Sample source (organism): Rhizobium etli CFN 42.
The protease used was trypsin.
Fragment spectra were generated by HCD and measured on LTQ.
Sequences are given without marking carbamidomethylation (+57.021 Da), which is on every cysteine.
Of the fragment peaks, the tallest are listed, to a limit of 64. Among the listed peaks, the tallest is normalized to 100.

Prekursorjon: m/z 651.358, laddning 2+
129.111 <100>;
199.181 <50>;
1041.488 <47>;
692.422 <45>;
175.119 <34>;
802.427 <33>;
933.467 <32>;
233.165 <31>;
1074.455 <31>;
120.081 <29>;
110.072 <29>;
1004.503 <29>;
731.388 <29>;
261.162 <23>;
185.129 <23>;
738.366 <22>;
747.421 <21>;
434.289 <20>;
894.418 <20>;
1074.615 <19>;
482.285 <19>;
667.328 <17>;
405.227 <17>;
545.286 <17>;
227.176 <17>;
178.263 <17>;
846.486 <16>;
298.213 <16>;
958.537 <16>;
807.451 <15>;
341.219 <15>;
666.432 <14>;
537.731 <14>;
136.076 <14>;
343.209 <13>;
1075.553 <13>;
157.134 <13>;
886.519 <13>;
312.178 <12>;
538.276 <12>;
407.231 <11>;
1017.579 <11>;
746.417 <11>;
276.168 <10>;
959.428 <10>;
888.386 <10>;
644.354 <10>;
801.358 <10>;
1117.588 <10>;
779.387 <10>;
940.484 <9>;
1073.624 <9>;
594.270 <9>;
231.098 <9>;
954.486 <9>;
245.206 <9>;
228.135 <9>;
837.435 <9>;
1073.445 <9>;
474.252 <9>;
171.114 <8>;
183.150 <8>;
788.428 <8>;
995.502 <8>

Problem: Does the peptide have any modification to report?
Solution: None.

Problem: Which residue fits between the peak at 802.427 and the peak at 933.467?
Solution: Here the gap is 131.040, a match for methionine (M) with its residue mass of 131.040.

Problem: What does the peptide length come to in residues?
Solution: A total of 13 residues.

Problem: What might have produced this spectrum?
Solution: IALAMASVAMPAR (confidence 0.99)

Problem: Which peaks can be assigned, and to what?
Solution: a2 = 157.134, y1 = 175.119, b2 = 185.129, b3 = 298.213, y3 = 343.209, y4 = 474.252, b5-H2O = 482.285, y5 = 545.286, y6 = 644.354, y7 = 731.388, y8 = 802.427, y9 = 933.467, y10 = 1004.503, y11 = 1117.588

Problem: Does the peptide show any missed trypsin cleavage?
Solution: None present.